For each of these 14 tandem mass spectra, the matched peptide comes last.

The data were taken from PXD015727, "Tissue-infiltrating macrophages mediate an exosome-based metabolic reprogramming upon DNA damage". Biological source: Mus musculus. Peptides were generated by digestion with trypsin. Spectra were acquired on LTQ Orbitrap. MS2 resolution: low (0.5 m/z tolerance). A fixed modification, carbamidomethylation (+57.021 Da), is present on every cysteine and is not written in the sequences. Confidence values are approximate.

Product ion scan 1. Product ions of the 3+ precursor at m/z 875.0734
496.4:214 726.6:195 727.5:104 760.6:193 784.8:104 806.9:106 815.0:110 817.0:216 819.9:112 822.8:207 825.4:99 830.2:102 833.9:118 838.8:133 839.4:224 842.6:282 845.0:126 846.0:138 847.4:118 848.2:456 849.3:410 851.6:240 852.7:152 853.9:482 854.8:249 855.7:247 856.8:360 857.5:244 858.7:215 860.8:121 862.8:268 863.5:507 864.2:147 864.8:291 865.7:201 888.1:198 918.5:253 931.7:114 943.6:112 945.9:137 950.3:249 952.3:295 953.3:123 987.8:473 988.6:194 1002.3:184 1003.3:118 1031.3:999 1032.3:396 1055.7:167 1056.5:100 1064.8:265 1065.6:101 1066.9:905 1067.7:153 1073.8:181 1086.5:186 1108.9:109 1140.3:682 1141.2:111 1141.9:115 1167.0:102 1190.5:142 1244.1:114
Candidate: ASGEM[+15.9949]ASAQYITAALRDLFDSM[+15.9949]DK (0.90)
Elemental formula: C110H175N29O41S2; Matched intensity: 25%; Protein's organism: Mus musculus; Neutral mass: 2622.198 Da
Peak labels: 496.4 [y4], 888.1 [y15^2+], 987.8 [y17^2+], 1031.3 [y18^2+], 1064.8 [b20^2+], 1066.9 [y19^2+], 1140.3 [y20^2+]

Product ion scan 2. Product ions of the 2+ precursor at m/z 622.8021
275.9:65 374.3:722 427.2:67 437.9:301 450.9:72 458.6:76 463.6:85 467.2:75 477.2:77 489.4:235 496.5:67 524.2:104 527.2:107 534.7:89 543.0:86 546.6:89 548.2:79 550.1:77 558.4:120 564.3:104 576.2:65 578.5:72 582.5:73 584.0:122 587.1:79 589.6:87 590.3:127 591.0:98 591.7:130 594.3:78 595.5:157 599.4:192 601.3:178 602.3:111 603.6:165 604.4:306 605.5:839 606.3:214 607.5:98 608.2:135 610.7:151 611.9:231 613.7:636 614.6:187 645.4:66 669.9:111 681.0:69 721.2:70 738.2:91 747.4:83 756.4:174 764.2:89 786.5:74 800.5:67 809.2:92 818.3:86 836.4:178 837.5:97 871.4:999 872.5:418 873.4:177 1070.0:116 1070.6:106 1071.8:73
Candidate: AQARAEEDAQR (0.99)
Elemental formula: C48H81N19O20; Matched intensity: 36%; Protein's organism: Mus musculus; Neutral mass: 1243.590 Da
Peak labels: 374.3 [y3], 427.2 [b4], 489.4 [y4], 601.3 [y5-NH3], 613.7 [precursor-H2O^2+], 747.4 [y6], 756.4 [b7], 800.5 [y7-H2O], 818.3 [y7], 871.4 [b8], 872.5 [b8 iso1], 1070.6 [b10]

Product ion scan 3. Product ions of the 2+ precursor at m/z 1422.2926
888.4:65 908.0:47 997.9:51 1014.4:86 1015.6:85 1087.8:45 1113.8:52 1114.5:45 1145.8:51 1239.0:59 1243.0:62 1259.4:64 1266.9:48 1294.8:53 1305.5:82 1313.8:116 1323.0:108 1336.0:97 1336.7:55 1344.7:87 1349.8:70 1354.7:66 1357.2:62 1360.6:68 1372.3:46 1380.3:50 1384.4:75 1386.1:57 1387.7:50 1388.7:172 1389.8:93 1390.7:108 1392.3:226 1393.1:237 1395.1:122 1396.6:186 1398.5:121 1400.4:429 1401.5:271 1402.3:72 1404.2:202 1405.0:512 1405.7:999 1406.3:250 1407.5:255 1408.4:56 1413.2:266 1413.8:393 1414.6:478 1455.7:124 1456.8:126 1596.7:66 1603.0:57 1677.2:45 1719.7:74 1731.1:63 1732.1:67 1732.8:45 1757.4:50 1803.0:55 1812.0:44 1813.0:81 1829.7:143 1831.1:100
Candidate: [+42.0106]-ASTVRPSFSLGNETLKVPLALFALNR (0.90)
Elemental formula: C129H211N35O37; Matched intensity: 16%; Protein's organism: Mus musculus; Neutral mass: 2842.571 Da
Peak labels: 888.4 [b8], 1014.4 [y9], 1259.4 [b12], 1336.7 [y12-H2O], 1354.7 [y12], 1360.6 [a13], 1388.7 [b13], 1389.8 [b13 iso1], 1413.2 [precursor-H2O^2+], 1455.7 [y13], 1456.8 [y13 iso1], 1829.7 [b17]

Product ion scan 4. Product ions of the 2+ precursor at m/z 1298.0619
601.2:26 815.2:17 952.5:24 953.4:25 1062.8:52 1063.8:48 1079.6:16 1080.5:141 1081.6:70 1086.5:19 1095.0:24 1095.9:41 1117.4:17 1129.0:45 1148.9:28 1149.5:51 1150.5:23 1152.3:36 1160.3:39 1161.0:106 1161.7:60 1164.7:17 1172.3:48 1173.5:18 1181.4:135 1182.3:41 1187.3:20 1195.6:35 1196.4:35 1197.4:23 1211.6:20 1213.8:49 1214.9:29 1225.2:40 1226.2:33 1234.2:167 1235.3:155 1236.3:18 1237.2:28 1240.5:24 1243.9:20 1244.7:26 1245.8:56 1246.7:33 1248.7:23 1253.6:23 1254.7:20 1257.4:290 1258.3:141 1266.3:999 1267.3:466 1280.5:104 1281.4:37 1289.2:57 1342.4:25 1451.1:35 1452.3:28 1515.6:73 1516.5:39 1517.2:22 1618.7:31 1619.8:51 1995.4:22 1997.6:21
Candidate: M[+15.9949]GAPEAGM[+15.9949]AEYLFDKHTLGHGDES (0.99)
Elemental formula: C110H163N29O40S2; Matched intensity: 17%; Protein's organism: Mus musculus; Neutral mass: 2594.109 Da
Peak labels: 601.2 [y6], 952.5 [y9], 1080.5 [y10], 1081.6 [y10 iso1], 1161.0 [y21^2+], 1181.4 [b22^2+], 1195.6 [y11], 1253.6 [b12], 1254.7 [b12 iso1], 1289.2 [precursor-H2O^2+], 1515.6 [b14], 1516.5 [b14 iso1], 1618.7 [y14]

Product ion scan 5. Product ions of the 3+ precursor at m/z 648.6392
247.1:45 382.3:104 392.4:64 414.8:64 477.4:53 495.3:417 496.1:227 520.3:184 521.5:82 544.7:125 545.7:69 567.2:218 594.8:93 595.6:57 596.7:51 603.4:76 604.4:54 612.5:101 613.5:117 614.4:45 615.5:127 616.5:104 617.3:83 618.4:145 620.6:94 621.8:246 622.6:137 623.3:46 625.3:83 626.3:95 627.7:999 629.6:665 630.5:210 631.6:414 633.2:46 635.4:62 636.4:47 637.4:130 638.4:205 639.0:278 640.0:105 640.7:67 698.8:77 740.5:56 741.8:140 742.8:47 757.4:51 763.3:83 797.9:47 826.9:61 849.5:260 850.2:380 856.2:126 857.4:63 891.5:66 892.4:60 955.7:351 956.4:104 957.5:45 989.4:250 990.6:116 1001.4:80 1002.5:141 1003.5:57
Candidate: M[+15.9949]VSQSHAVVPEGADKGCR (0.99)
Elemental formula: C78H130N26O28S2; Matched intensity: 32%; Protein's organism: Mus musculus; Neutral mass: 1942.896 Da
Peak labels: 247.1 [b2], 382.3 [y7^2+], 495.3 [y9^2+], 520.3 [y4], 521.5 [y4 iso1], 544.7 [y10^2+], 629.6 [y12^2+], 635.4 [y5], 741.8 [y14^2+], 757.4 [b7], 763.3 [y7], 849.5 [y16^2+], 955.7 [b9], 989.4 [y9], 990.6 [y9 iso1]

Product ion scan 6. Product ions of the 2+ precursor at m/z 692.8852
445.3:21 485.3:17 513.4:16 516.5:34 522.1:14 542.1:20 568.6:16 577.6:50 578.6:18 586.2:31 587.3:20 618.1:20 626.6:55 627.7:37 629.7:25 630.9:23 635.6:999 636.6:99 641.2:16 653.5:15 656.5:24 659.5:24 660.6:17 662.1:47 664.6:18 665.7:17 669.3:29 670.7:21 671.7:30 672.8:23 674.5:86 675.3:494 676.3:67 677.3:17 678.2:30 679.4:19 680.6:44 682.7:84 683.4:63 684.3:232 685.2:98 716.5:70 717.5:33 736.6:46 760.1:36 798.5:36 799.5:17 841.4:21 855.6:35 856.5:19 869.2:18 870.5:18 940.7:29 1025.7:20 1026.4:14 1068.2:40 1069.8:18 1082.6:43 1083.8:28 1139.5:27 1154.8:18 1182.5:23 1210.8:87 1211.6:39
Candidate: DVAGGLRSLAQAAR (0.99)
Elemental formula: C57H101N21O19; Matched intensity: 39%; Protein's organism: Mus musculus; Neutral mass: 1383.756 Da
Peak labels: 445.3 [y4], 516.5 [y5], 635.6 [y13^2+], 716.5 [y7], 717.5 [y7 iso1], 855.6 [y8-NH3], 856.5 [y8-NH3 iso1], 940.7 [b10], 1025.7 [y10-NH3], 1082.6 [y11-NH3], 1083.8 [y11-NH3 iso1], 1210.8 [b13], 1211.6 [b13 iso1]

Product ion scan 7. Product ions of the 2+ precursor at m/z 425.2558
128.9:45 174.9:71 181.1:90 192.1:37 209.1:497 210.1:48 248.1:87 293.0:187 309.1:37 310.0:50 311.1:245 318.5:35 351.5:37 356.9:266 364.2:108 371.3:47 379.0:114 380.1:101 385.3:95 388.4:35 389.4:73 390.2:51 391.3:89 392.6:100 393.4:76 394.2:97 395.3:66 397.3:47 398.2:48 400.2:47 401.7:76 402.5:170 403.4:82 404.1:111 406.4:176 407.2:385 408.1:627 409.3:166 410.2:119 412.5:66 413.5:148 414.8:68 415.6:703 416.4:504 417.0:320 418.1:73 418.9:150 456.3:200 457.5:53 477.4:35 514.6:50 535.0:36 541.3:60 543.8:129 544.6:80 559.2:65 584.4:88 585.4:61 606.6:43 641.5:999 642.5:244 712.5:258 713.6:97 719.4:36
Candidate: HAGKAPLR (0.99)
Elemental formula: C37H64N14O9; Matched intensity: 35%; Protein's organism: Mus musculus; Neutral mass: 848.497 Da
Peak labels: 181.1 [a2], 209.1 [b2], 248.1 [b3-H2O], 293.0 [y5^2+], 356.9 [y7^2+], 385.3 [y3], 394.2 [b4], 456.3 [y4], 457.5 [y4 iso1], 584.4 [y5], 641.5 [y6], 642.5 [y6 iso1], 712.5 [y7], 713.6 [y7 iso1]

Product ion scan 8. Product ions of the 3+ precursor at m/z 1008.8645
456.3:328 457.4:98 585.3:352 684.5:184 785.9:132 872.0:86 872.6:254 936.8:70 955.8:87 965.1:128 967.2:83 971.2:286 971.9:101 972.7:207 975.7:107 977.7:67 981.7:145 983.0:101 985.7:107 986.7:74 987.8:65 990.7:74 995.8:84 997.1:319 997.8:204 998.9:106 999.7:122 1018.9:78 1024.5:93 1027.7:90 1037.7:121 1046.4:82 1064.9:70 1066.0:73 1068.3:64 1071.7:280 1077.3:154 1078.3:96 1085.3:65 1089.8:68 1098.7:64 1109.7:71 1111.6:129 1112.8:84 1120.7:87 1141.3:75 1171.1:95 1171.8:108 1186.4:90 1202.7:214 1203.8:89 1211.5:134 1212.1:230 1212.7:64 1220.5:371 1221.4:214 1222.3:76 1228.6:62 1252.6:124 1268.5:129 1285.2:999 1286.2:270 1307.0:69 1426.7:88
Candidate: VKVFQSNANYAENFIQSIVSTVEPALR (0.90)
Elemental formula: C136H214N36O42; Matched intensity: 38%; Protein's organism: Mus musculus; Neutral mass: 3023.572 Da
Peak labels: 456.3 [y4], 457.4 [y4 iso1], 585.3 [y5], 684.5 [y6], 872.6 [y8], 971.2 [b17^2+], 1027.7 [b18^2+], 1077.3 [b19^2+], 1111.6 [y20^2+ or b20-H2O^2+], 1120.7 [b20^2+], 1171.1 [b21^2+], 1171.8 [y11], 1220.5 [b22^2+], 1285.2 [b23^2+]

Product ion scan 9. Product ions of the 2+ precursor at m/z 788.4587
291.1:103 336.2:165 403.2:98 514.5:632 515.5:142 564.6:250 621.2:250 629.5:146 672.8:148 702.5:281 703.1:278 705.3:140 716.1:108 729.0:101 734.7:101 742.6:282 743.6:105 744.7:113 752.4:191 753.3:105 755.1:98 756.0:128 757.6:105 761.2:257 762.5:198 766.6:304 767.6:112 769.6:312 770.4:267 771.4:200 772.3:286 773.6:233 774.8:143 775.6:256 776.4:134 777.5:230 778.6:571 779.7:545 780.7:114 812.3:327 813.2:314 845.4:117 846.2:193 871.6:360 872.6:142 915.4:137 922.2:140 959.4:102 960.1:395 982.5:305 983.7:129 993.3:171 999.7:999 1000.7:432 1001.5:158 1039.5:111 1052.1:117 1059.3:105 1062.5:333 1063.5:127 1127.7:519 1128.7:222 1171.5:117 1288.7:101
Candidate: TAYLKQELDLLLR (0.99)
Elemental formula: C72H122N18O21; Matched intensity: 39%; Protein's organism: Mus musculus; Neutral mass: 1574.903 Da
Peak labels: 336.2 [b3], 514.5 [y4], 515.5 [y4 iso1], 564.6 [y9^2+], 621.2 [y10^2+], 629.5 [y5], 702.5 [y11^2+], 705.3 [b6], 742.6 [y6], 743.6 [y6 iso1], 871.6 [y7], 872.6 [y7 iso1], 999.7 [y8], 1000.7 [y8 iso1], 1062.5 [b9], 1063.5 [b9 iso1], 1127.7 [y9], 1128.7 [y9 iso1], 1288.7 [b11]

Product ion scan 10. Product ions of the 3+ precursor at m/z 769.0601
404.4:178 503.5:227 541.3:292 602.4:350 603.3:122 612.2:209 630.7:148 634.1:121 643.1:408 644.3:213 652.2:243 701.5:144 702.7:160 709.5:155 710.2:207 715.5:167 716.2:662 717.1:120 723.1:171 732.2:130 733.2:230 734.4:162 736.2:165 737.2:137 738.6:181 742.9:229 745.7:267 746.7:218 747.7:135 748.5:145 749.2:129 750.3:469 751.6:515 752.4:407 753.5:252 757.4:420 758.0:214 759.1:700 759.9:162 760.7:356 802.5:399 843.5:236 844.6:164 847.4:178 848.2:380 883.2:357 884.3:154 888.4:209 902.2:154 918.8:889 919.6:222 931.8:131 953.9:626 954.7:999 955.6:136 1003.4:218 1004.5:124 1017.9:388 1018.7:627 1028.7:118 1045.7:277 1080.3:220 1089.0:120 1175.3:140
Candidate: AAQKAAAFEDQENETVVVKEK (0.99)
Elemental formula: C99H161N27O36; Matched intensity: 34%; Protein's organism: Mus musculus; Neutral mass: 2304.158 Da
Peak labels: 404.4 [y3], 503.5 [y4], 541.3 [b6], 602.4 [y5], 603.3 [y5 iso1], 612.2 [b7], 652.2 [y11^2+], 701.5 [y6], 709.5 [y12^2+], 802.5 [y7], 847.4 [y14^2+], 883.2 [y15^2+], 888.4 [b9], 902.2 [b17^2+], 918.8 [y16^2+], 953.9 [y17^2+], 1003.4 [b10], 1004.5 [b10 iso1], 1017.9 [y18^2+], 1045.7 [y9], 1080.3 [b20^2+]

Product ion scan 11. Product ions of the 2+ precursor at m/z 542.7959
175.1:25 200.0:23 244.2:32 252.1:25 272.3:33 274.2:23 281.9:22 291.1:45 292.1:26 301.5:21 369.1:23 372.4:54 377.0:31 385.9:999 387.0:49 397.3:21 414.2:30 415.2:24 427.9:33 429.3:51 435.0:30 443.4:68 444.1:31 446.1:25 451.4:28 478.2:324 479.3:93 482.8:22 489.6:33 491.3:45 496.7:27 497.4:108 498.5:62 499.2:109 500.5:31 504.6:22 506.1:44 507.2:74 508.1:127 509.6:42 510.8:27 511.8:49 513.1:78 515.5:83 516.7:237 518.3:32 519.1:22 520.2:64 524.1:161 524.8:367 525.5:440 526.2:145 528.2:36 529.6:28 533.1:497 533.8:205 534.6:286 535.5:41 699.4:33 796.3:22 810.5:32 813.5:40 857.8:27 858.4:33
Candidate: AKDVRENPR (0.98)
Elemental formula: C44H77N17O15; Matched intensity: 28%; Protein's organism: Mus musculus; Neutral mass: 1083.577 Da
Peak labels: 175.1 [y1], 200.0 [b2], 272.3 [y2], 369.1 [y3-NH3], 385.9 [y6^2+ or y3], 397.3 [b4-NH3], 414.2 [b4], 497.4 [y4-H2O], 515.5 [y4], 533.8 [precursor-H2O^2+], 699.4 [b6], 796.3 [b7-NH3], 813.5 [b7]

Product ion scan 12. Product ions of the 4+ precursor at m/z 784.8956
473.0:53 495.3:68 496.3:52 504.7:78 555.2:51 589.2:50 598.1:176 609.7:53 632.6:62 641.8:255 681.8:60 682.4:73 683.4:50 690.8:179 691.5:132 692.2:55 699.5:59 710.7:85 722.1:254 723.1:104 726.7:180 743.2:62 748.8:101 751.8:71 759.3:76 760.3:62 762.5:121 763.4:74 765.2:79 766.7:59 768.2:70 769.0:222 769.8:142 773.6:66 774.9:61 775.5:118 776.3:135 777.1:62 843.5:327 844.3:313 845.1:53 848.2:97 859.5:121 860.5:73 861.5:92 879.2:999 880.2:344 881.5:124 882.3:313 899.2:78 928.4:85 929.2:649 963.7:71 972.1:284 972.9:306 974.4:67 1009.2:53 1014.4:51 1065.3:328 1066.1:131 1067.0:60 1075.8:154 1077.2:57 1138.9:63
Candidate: DKNHPAVVM[+15.9949]WSVANEPSSALKPAAYYFK (0.90)
Elemental formula: C144H214N36O41S; Matched intensity: 45%; Protein's organism: Mus musculus; Neutral mass: 3135.553 Da
Peak labels: 495.3 [b4], 598.1 [b10^2+ or b16^3+], 641.8 [b11^2+], 690.8 [b12^2+], 691.5 [y5], 710.7 [y19^3+], 722.1 [y13^2+], 726.7 [b13^2+], 762.5 [y6 or b7], 843.5 [y15^2+], 848.2 [b15^2+], 859.5 [y7], 860.5 [y7 iso1], 861.5 [b8], 879.2 [y16^2+], 928.4 [y17^2+], 972.1 [y18^2+], 1065.3 [y19^2+], 1075.8 [b20^2+], 1138.9 [y20^2+]

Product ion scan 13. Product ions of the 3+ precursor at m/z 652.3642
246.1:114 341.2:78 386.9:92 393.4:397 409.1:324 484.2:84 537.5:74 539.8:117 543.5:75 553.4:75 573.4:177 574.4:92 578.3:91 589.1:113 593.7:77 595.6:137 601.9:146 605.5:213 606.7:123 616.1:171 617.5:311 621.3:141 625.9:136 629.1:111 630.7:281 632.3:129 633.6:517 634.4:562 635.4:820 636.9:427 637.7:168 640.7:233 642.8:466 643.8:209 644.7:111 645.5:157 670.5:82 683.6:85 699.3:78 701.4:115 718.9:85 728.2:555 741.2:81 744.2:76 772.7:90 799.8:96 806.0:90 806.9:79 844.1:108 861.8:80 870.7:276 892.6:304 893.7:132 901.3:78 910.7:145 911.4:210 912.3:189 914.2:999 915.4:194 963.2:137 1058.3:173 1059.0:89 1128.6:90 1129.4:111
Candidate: KSEGVPTILEEAKELVGR (0.99)
Elemental formula: C85H147N23O29; Matched intensity: 22%; Protein's organism: Mus musculus; Neutral mass: 1954.071 Da
Peak labels: 386.9 [y7^2+], 484.2 [b5-NH3], 573.4 [y5], 629.1 [y11^2+], 699.3 [b7], 701.4 [y6], 728.2 [y13^2+], 772.7 [y7], 806.0 [y15^2+], 870.7 [y16^2+], 901.3 [y8], 914.2 [y17^2+]

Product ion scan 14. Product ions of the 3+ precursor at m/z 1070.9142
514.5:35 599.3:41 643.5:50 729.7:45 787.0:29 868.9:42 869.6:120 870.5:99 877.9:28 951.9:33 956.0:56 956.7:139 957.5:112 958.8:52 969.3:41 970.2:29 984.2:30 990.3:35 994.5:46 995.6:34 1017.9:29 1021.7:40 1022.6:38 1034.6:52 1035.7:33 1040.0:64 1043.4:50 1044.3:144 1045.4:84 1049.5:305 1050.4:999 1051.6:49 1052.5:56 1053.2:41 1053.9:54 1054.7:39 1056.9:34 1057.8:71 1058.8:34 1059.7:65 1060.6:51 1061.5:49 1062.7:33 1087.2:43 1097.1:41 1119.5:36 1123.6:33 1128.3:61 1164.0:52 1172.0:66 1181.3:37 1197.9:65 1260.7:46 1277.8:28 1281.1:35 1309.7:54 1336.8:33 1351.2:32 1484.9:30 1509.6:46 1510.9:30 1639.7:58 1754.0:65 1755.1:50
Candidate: NEALIALLREGESLEDLM[+15.9949]KLSPEELLLR (0.90)
Elemental formula: C140H240N36O47S; Matched intensity: 19%; Protein's organism: Mus musculus; Neutral mass: 3209.721 Da
Peak labels: 514.5 [y4], 643.5 [y5], 869.6 [y7], 951.9 [y16^2+], 956.7 [y8], 1044.3 [y18^2+], 1051.6 [y9-H2O], 1128.3 [b20^2+], 1197.9 [y10], 1309.7 [b12], 1754.0 [b16], 1755.1 [b16 iso1]